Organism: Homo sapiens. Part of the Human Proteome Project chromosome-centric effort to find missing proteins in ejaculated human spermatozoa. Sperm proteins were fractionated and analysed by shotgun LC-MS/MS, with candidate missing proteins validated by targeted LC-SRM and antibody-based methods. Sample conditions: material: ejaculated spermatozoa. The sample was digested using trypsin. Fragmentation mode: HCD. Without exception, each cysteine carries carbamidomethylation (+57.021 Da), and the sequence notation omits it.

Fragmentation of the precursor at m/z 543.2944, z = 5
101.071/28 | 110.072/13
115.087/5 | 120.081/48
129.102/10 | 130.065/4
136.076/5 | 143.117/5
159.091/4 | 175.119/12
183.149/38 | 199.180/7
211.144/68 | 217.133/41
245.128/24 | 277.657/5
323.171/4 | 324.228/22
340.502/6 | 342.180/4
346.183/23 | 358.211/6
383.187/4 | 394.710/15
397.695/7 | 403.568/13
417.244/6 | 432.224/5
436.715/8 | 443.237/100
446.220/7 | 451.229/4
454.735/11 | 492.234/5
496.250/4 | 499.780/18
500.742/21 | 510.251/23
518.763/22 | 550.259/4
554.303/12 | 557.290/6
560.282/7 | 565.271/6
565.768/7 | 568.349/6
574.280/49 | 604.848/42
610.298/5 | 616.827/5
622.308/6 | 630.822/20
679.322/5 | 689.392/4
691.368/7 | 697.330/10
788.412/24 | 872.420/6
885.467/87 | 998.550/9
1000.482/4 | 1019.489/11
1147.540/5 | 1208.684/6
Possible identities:
1) FPIDHSPPQQLPFPLLPPHHIER (almost certain, 99%)
Modified residues: none
Monoisotopic mass: 2711.4336 Da
Mass error: +0.7 ppm
Explained intensity: 84%
Backbone bonds with an ion: 17 of 22
Precursor neutral mass: 2711.436 Da
Residues the ladder does not order: F1-P2, D4-H5, P12-F13, P14-L15, I21-E22
Ions assigned: 443.237 y7++, 885.467 y7+, 211.144 int(PI), 574.280 b10++, 120.081 imm. F, 604.848 y10++, 217.133 a2+, 183.149 int(PI-CO), 101.071 imm. Q, 788.412 y6+, 245.128 b2+, 510.251 b9++, 346.183 y5++, 324.228 int(PLL), 630.822 b11++, 499.780 y8++, 394.710 y6++, 110.072 imm. H, 403.568 y10+++, 175.119 y1+, 554.303 y4+, 1019.489 b9+, 697.330 b6+, 998.550 y8+, 397.695 b7++, 446.220 b8++, 691.368 y5+, 565.768 b10-NH3++, 565.271 b10-H2O++, 568.349 int(PFPLL), 358.211 b3+, 1208.684 y10+, 622.308 b11-NH3++, 417.244 y3+, 679.322 b6-H2O+, 1147.540 b10+, 277.657 y4++, 610.298 b5+, 451.229 int(PPQQ), 323.171 int(PPQ), 550.259 int(PIDHS), 342.180 int(PFP)